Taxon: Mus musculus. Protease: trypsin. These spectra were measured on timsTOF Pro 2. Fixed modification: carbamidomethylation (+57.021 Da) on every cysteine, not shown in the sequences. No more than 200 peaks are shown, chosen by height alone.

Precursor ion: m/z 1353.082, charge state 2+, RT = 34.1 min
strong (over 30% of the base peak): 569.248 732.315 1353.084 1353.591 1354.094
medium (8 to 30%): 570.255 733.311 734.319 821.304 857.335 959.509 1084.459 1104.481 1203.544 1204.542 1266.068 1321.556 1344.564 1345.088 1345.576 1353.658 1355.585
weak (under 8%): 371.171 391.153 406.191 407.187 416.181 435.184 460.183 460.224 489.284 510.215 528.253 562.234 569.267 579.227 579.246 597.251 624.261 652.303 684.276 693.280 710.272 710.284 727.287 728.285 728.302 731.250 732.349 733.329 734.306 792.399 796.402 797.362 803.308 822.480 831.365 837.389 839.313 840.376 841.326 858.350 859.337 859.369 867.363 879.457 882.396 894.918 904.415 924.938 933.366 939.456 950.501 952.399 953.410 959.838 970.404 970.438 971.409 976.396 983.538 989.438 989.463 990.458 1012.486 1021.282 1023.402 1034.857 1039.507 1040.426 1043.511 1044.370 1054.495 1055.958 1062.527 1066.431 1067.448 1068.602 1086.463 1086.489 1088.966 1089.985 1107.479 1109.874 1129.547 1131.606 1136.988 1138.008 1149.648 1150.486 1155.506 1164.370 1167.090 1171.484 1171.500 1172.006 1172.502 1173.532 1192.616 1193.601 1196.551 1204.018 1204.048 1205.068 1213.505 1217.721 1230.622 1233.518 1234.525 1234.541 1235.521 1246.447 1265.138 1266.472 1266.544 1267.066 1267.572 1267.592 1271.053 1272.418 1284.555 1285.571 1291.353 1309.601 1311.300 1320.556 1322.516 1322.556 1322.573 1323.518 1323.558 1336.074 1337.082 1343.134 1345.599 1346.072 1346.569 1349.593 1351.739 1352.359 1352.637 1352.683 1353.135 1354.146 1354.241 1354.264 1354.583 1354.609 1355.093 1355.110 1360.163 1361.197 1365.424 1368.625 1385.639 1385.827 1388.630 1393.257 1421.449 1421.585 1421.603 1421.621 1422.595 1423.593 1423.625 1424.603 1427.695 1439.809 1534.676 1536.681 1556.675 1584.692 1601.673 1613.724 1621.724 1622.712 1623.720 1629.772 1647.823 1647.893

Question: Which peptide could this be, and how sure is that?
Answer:
  SSSTAYMELNSLTSEDSAVYYCAR	0.99

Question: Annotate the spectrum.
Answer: 406.191 y3, 416.181 b5-H2O, 569.248 y4, 570.255 y4 13C, 579.246 b6-H2O, 597.251 b6, 710.284 b7-H2O, 728.302 b7, 732.315 y5, 733.311 y5 13C, 839.313 b8-H2O, 857.335 b8, 859.369 y15-H2O^2+, 924.938 y16^2+, 952.399 b9-H2O, 970.404 b9, 971.409 b9 13C, 989.438 y17^2+, 989.463 y8, 990.458 y8 13C, 1067.448 b10-NH3, 1084.459 b10, 1086.463 y9-H2O, 1104.481 y9, 1171.500 b11, 1172.502 b11 13C, 1233.518 y10, 1234.525 y10 13C, 1266.068 y22^2+, 1266.544 b12-H2O, 1284.555 b12, 1309.601 y23^2+, 1320.556 y11, 1344.564 prec-NH3^2+, 1353.084 prec^2+, 1353.591 prec^2+ 13C, 1354.094 prec^2+ 13C2, 1368.625 b13-NH3, 1385.639 b13, 1421.585 y12, 1422.595 y12 13C, 1423.593 y12 13C2, 1534.676 y13, 1584.692 b15-NH3, 1601.673 b15, 1621.724 y14

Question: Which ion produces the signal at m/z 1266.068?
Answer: It is y22^2+ at m/z 1266.068: the last 22 residues (STAYMELNSLTSEDSAVYYCAR), charge 2+.

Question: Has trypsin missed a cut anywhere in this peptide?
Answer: No missed sites.

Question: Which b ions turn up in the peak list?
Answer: b6, b7, b8, b9, b10, b11, b12, b13 and b15.